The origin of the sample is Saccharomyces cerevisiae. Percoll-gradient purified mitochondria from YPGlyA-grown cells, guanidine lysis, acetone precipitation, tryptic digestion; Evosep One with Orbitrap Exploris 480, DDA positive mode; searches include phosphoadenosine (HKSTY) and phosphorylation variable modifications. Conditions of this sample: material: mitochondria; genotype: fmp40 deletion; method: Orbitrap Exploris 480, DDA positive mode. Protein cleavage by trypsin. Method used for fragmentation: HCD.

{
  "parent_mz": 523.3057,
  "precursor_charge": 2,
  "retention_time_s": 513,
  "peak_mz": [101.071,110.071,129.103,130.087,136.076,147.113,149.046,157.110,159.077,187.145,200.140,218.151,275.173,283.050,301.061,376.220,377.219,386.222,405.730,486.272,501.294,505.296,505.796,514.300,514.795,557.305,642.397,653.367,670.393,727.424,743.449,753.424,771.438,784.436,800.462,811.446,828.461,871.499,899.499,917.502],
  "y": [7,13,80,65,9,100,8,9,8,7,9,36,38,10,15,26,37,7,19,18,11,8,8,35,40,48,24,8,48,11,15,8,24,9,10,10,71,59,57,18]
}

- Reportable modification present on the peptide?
  Nope.

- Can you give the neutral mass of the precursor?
  The value is 1044.597 Da, the product of (m/z − 1.00728) and 2.

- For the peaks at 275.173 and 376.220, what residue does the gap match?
  Subtraction gives 101.047, which matches the residue mass of threonine (T) (101.048).

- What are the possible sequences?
  RTVEALTGAK
Reliability: 99%
Close rivals: none

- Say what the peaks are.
  * 147.113 = y1
* 129.103 = y1-H2O
* 828.461 = b8
* 130.087 = y1-NH3
* 871.499 = y9-H2O
* 899.499 = b9
* 557.305 = b5
* 670.393 = b6
* 514.795 = prec-NH3++
* 275.173 = y3
* 377.219 = b7-H2O++
* 218.151 = y2
* 514.300 = prec-H2O++
* 376.220 = y4
* 642.397 = a6
* 771.438 = b7
* 405.730 = b8-H2O++
* 486.272 = b4
* 743.449 = a7
* 800.462 = a8
* 200.140 = y2-H2O
* 753.424 = b7-H2O
* 653.367 = b6-NH3
* 159.077 = TG internal
* 386.222 = b7++

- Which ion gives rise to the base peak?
  The annotation at m/z 147.113 is y1, which stands for the last residue (K), charge 1+.

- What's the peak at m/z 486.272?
  Ion b4 is the peak at m/z 486.272: the first 4 residues (RTVE), charge 1+.

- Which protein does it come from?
  2-isopropylmalate synthase 2, mitochondrial (LEU9, Q12166), residues 139 to 148; the same sequence is also encoded elsewhere (other genes: 1).

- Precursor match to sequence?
  Expected m/z 523.3037; deviation +3.9 ppm.